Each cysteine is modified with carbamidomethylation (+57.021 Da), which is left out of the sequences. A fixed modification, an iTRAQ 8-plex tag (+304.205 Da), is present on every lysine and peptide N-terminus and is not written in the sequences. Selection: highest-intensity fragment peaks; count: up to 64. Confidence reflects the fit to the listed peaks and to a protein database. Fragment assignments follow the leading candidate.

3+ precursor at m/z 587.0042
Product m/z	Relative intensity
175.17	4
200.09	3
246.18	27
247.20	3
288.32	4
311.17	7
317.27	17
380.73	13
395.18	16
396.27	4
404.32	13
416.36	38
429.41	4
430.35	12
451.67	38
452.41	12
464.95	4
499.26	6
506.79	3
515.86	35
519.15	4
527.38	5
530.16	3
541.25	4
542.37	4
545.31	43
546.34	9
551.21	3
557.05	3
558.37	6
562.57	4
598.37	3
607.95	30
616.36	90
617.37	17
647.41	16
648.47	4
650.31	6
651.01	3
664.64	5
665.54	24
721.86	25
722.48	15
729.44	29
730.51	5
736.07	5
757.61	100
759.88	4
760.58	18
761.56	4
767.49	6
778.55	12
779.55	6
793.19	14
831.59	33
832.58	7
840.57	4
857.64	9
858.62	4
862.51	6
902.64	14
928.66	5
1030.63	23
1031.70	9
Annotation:
175.17 → y1 +R
246.18 → y2 +A
317.27 → y3 +A
430.35 → y4 +L
545.31 → y5 +D
616.36 → y6 +A
729.44 → y7 +L
857.64 → y8 +Q
429.41 → y8++
928.66 → y9 +A
464.95 → y9++
557.05 → y11++ +LA
404.32 → b1 +V
647.41 → b3 +DQ
760.58 → b4 +L
380.73 → b4++
831.59 → b5 +A
416.36 → b5++
902.64 → b6 +A
1030.63 → b7 +Q
515.86 → b7++
607.95 → b9++ +LA
665.54 → b10++ +D
721.86 → b11++ +L
757.61 → b12++ +A
793.19 → b13++ +A
527.38 → y5-H2O
598.37 → y6-H2O
506.79 → b7-H2O++
546.34 → y5 M+1
617.37 → y6 M+1
648.47 → b3 M+1
730.51 → y7 M+1
761.56 → b4 M+1
832.58 → b5 M+1
858.62 → y8 M+1
1031.70 → b7 M+1
Potential peptides:
- VDQLAAQLADLAAR	0.99
Modifications: only the fixed ones; Calculated monoisotopic mass: 1757.9943 Da; Bond coverage: 12 of 13; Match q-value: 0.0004; Source protein: Vinculin (Vcl, P85972); Location: 548-561; Observed mass: 1757.991 Da

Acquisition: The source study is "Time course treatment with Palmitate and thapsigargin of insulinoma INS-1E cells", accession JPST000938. The sample was taken from Rattus rattus. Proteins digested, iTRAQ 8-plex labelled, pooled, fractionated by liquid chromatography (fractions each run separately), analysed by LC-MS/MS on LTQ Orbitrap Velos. Sample details: material: INS-1E insulinoma cells; strain: INS-1E. The sample was digested using trypsin. Fragmentation: CID; instrument: LTQ Orbitrap Velos. The fragment scans are low resolution (about ±0.5 m/z).